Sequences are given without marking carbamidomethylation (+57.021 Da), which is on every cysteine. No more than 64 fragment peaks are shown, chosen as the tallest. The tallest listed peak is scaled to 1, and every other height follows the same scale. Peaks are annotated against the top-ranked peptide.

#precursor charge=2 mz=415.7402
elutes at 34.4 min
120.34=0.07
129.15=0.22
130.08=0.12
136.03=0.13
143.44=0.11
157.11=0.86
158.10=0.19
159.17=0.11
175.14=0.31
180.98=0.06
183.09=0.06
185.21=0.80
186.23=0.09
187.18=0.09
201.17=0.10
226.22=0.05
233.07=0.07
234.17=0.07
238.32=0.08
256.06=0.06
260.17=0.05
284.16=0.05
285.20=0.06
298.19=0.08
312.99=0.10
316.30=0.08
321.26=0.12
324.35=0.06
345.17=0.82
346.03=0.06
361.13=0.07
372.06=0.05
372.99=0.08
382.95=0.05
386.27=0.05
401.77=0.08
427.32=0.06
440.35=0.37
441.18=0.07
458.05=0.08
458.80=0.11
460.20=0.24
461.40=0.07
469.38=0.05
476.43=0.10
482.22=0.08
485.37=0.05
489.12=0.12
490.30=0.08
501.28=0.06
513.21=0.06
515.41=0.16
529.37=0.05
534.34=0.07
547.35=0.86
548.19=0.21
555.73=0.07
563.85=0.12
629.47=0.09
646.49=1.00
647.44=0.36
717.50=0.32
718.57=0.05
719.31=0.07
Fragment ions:
175.14: y1 +R
345.17: y3 +GL
460.20: y4 +D
547.35: y5 +S
646.49: y6 +V
717.50: y7 +A
185.21: b2 +LA
284.16: b3 +V
529.37: y5-H2O
629.47: y6-NH3
157.11: a2
548.19: y5 iso1
647.44: y6 iso1
718.57: y7 iso1
Suggested sequence: LAVSDGLR (prob. 0.99)
Monoisotopic mass: 829.4658 Da; Intensity explained: 57%; Source protein: GTPase Der (engA, A0A1S1P018); Location: 250-257; Order not fixed by the main ion series: G6-L7

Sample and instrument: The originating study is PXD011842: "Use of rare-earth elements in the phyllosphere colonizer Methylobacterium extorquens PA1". Source species: Methylorubrum extorquens PA1. Recorded for this sample: strain: PA1; material: bacterial cells. For digestion, trypsin was used. Which instrument and fragmentation? Orbitrap Fusion and HCD. Expect fragment mass errors of up to 0.5 m/z.